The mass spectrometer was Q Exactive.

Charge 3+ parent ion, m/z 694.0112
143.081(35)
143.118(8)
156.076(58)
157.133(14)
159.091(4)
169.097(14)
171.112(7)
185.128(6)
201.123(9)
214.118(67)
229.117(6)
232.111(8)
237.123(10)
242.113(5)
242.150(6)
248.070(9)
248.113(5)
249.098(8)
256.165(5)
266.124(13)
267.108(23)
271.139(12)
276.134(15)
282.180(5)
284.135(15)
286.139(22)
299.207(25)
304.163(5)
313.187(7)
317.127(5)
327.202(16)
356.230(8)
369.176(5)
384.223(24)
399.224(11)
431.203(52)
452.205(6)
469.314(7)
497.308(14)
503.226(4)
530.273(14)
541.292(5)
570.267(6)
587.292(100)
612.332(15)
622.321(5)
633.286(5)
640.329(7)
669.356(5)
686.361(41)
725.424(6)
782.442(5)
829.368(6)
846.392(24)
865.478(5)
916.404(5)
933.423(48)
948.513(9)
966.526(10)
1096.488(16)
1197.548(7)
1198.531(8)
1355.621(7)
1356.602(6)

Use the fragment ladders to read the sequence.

The precursor, m/z 694.0112 with charge state 3+, has neutral mass 2079.012 Da.

y ladder from the C-terminus, baseline water + proton = 19.018:
y1 156.076: +137.058 = H
y2 284.135: +128.059 = Q
y3 431.203: +147.068 = F
y4 530.273: +99.070 = V
y5 587.292: +57.019 = G
y6 686.361: +99.069 = V
y7 846.392: +160.031 = C(+57.02)
y8 933.423: +87.031 = S
y9 1096.488: +163.065 = Y
End of the y ladder to MH+: 983.53 = an unresolved gap

Start at 1.007 (a proton) and follow the b series from the N-terminus:
b2 143.081: +142.074 = tentatively A + A
b3 214.118: +71.037 = A
b4 327.202: +113.084 = L/I
b5 384.223: +57.021 = G
b6 497.308: +113.085 = L/I
b7 612.332: +115.024 = D
b8 725.424: +113.092 = L/I
b9 782.442: +57.018 = G

Given the precursor mass, the b ion at 782.442 and the y ion at 1096.488 break bonds that are 202.10 apart: a gap that fits A + M, or T + T (order open)

That gives <gap 142.074>ALGLDLG<gap 202.10>YSC(cam)VGVFQH; these steps do not settle the rest. Leu and Ile weigh the same, so both are written L.

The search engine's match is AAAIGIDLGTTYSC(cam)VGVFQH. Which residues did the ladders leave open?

The gap of 142.074 is AA, calculated 142.074.
The gap of 202.10 is TT, calculated 202.095.
The whole peptide comes to 2079.010 Da, against 2079.012 measured.

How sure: 0.99
Annotation:
ion	m/z
y5	587.292
b3	214.118
y1	156.076
y3	431.203
y8	933.423
y6	686.361
b2	143.081
a4	299.207
b5	384.223
y7	846.392
y2-17	267.108
int(GID)	286.139
b4	327.202
y9	1096.488
b7	612.332
y2	284.135
int(FQ)	276.134
b6	497.308
int(AI-28)	157.133
y4	530.273
y2-18	266.124
int(IGID)	399.224
b11-18	966.526
int(SC(cam))	248.070
int(ID-28)	201.123
a5	356.230
int(IG-28)	143.118
a6	469.314
int(IG)	171.112
int(AAIG)	313.187
int(AI)	185.128
int(ID)	229.117
y5-17	570.267
b8	725.424
y7-17	829.368
int(AIG)	242.150
b9	782.442
int(GVF)	304.163
int(AAI)	256.165
y8-17	916.404
int(C(cam)VG)	317.127
b10-18	865.478